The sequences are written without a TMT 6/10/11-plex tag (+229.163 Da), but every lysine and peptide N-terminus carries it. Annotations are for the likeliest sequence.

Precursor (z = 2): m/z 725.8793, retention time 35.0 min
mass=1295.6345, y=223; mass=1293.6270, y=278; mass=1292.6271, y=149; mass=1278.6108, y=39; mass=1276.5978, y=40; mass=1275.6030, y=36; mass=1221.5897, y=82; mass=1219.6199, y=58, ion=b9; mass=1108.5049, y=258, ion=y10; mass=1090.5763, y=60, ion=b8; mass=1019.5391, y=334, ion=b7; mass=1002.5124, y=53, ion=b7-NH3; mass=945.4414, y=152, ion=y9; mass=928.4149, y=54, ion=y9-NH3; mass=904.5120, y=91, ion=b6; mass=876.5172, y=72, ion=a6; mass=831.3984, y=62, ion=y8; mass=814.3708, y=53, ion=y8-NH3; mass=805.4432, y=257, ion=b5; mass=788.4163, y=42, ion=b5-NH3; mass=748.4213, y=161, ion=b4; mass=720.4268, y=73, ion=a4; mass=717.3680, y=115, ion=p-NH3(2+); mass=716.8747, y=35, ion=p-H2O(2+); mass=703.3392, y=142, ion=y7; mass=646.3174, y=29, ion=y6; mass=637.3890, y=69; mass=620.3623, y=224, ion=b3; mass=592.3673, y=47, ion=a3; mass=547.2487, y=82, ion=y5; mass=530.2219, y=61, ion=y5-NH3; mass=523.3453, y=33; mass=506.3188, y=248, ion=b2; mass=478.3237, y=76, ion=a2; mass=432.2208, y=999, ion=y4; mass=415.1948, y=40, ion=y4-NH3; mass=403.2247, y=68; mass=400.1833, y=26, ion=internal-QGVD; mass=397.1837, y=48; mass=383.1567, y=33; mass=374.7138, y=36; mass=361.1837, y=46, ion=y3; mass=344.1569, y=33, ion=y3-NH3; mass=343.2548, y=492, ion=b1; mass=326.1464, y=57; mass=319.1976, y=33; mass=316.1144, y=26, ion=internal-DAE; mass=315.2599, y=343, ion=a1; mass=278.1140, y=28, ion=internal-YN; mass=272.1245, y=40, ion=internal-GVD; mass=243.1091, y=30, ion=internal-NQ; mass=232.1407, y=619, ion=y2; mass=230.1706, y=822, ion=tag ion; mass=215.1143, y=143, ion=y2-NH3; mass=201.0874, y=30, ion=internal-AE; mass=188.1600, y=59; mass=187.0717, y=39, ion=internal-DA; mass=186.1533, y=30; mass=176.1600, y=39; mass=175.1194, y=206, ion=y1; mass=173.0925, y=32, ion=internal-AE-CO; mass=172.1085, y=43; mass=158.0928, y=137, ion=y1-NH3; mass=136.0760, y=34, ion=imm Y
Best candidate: LYNQGVDAEGR
Assignment confidence: 0.99
Formula: C59[13C]4H100N17[15N]O21
Theoretical neutral mass: 1449.7415 Da
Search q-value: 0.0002
Protein match: RE38146p (Dmel\CG8323, Q7JZE8)
Position in protein: 235-245
Organism: Drosophila melanogaster
Observed mass: 1449.744 Da
Residues whose order the peaks leave open: none

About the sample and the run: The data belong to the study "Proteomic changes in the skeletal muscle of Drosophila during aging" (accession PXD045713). Taxon: Drosophila melanogaster. The sample: run type: fraction series; strain: w1118; material: thorax (skeletal muscle), male; mixed conditions: age 1 week and 8 weeks; fraction: 15. Digest: trypsin. The peptide ions were fragmented by HCD; the mass spectrometer was Orbitrap Fusion.